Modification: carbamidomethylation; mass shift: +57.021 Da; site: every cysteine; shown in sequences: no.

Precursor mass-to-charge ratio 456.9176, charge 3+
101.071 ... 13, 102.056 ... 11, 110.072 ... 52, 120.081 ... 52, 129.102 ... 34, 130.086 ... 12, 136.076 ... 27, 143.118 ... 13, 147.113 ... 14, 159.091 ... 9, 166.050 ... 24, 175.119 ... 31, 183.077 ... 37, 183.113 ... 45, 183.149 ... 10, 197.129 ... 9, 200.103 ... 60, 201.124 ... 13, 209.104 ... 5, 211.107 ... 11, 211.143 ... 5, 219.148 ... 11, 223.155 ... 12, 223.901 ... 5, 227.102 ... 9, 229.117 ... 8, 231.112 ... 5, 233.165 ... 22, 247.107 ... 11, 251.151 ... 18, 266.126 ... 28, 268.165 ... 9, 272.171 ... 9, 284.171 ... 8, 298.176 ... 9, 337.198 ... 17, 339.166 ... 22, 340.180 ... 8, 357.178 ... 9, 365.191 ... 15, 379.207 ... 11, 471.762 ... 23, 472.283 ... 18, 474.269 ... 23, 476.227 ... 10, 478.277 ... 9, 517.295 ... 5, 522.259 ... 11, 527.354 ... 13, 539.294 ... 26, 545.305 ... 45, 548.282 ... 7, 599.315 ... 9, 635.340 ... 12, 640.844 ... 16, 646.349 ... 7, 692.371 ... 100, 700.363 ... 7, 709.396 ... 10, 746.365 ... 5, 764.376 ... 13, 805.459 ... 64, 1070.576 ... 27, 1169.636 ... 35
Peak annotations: y1 +R at 175.119 | y4 +GLE at 474.269 | y5 +A at 545.305 | y6 +F at 692.371 | y7 +L at 805.459 | y8(2+) +H at 471.762 | y10 +GA at 1070.576 | y11 +V at 1169.636 | b2 +AQ at 200.103 | y12-17(2+) at 640.844 | b2-17 at 183.077 | b4-17 at 339.166 | int AH at 209.104 | int HL-28 at 223.155 | int HL at 251.151 | int GAH at 266.126 | int VGAH at 365.191 | int GAHL at 379.207 | imm(Q) at 101.071 | imm(E) at 102.056 | imm(H) at 110.072 | imm(F) at 120.081
Matches:
#1 AQVGAHLFAGLER [high, 99%]
Modified residues: none
Theoretical neutral mass: 1367.7310 Da
Error: -0.0 ppm
Cleavages seen: 8 of 12

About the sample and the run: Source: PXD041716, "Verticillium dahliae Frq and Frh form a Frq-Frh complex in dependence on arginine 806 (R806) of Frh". Material from Verticillium dahliae JR2 was analysed. Conditions of this sample: strain: JR2; material: mycelium; medium: simulated xylem medium; time: 2 days; extract: GFP pull-down eluate. Protease used: trypsin. What were the spectra measured on? Q Exactive HF. Processing: isotope clusters collapsed and converted to charge 1; other peaks left as measured.